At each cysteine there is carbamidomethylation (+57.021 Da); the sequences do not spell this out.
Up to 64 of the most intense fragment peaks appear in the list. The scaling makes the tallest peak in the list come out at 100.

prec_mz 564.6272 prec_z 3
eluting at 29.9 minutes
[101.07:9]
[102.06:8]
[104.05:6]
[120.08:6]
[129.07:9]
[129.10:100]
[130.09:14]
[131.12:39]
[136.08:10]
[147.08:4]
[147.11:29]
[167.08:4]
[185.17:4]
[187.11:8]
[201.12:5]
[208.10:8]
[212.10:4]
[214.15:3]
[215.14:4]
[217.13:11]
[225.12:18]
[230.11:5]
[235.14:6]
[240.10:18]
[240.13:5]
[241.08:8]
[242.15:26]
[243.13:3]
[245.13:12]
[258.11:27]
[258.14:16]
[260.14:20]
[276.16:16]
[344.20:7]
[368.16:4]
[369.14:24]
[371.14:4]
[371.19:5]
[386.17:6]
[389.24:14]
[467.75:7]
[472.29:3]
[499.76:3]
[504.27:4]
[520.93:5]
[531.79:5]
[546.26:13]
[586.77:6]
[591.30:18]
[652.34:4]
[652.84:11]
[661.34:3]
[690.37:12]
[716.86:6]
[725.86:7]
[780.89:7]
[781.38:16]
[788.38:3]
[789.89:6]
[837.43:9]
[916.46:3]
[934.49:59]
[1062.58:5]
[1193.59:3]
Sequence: IQEQMKPFVSDIEK
How sure: secure
Mods: none | Chemical formula: C75H122N18O24S | Precursor error: -0.1 ppm | Explained intensity: 79% | Backbone bonds with an ion: 12 of 13 | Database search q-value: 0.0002 | Protein match: Type-4 ice-structuring protein LS-12 (AFP4, B5XDA4) | Taxon: Salmo salar | Precursor neutral mass: 1690.860 Da | Order not shown by the fragments: Q4-M5
Fragment assignments: imm(Q) (101.07); imm(E) (102.06); imm(M) (104.05); imm(F) (120.08); y1-H2O (129.10); y1-NH3 (130.09); y1 (147.11); VS internal (187.11); a2 (214.15); IE-CO internal (215.14); PF-CO internal (217.13); b2-NH3 (225.12); QE-CO internal (230.11); QE-H2O internal (240.10); b2 (242.15); IE internal (243.13); PF internal (245.13); QE internal (258.11); y2-H2O (258.14); MK internal (260.14); y2 (276.16); PFV internal (344.20); QEQ-H2O internal (368.16); b3 (371.19); QEQ internal (386.17); y3 (389.24); y8++ (467.75); KPFV internal (472.29); y4 (504.27); y9++ (531.79); PFVSD internal (546.26); y5 (591.30); y11-H2O++ (652.34); y11-NH3++ (652.84); y11++ (661.34); y6 (690.37); y12-H2O++ (716.86); y12++ (725.86); y13-H2O++ (780.89); y13-NH3++ (781.38); y13++ (789.89); y7 (837.43); y8-H2O (916.46); y8 (934.49); y9 (1062.58)

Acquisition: The sample analysed here came from Salmo salar. Sample details: material: blood serum. Digestion was done with trypsin. Spectra from Q Exactive, fragmentation method HCD.